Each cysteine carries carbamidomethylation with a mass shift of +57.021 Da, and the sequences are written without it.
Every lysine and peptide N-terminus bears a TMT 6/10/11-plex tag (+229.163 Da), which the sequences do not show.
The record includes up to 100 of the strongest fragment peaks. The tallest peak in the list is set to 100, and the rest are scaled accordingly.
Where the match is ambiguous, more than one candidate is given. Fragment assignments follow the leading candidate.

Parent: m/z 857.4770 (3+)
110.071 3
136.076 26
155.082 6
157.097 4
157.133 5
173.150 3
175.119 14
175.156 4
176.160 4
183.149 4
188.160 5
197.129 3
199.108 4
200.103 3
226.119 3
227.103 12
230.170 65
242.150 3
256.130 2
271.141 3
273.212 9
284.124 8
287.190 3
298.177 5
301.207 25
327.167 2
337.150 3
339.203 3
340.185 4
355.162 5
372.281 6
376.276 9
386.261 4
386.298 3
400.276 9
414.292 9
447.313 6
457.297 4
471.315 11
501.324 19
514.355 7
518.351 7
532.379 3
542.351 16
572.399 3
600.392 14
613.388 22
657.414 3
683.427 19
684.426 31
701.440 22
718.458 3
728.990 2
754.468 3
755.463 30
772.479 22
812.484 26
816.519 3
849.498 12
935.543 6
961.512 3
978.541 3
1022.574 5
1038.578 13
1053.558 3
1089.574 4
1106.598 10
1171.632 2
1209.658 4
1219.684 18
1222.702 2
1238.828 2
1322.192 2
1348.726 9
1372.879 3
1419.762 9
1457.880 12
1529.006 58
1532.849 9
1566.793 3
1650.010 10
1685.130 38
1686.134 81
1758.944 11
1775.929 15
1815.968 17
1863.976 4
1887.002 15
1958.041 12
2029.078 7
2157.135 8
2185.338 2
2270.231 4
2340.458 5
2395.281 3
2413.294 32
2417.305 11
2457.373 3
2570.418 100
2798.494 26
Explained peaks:
175.119 y(1)
200.103 internal-GAA
226.119 internal-AGP
230.170 tag ion
242.150 internal-LGA
271.141 internal-GAAA
273.212 a(1)
284.124 internal-GPE
301.207 b(1)
340.185 internal-PEL
355.162 internal-AGPE
386.298 a(2)
414.292 b(2)
471.315 b(3)
514.355 a(4)
532.379 y(2)
542.351 b(4)
613.388 b(5)
684.426 b(6)
718.458 y(3)
755.463 b(7)
812.484 b(8)
849.498 y(4)
961.512 y(5)-NH3
978.541 y(5)
1038.578 b(10)
1089.574 y(6)-NH3
1106.598 y(6)
1219.684 y(7)
1222.702 b(12)
1348.726 y(8)
1419.762 y(9)
1532.849 y(10)
1758.944 y(12)
1815.968 y(13)
1887.002 y(14)
1958.041 y(15)
2029.078 y(16)
2157.135 y(18)
2270.231 y(19)
2570.418 prec
Match: ALGAAAAGPELAELQEMWKR (prob. 0.99)
Modifications: only the fixed ones
Precursor mass error: -0.0 ppm
Backbone bonds with an ion: 18 of 19
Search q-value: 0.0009
Protein: Spectrin beta chain, non-erythrocytic 2 (SPTBN2, O15020)
Residues: 1553-1572
Order not shown by the fragments: P9-E10

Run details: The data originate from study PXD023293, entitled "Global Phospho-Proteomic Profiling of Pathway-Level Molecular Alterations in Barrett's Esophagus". The sample comes from Homo sapiens. Experimental condition: material: esophageal biopsy; multiplexed: Barrett's esophagus, paired adjacent normal and non-Barrett's control biopsies. Protease used: trypsin. Note that the instrument was Q Exactive HF-X. Peaks come from MaxQuant's processed lists, in which most multiply charged fragments are given as 1+.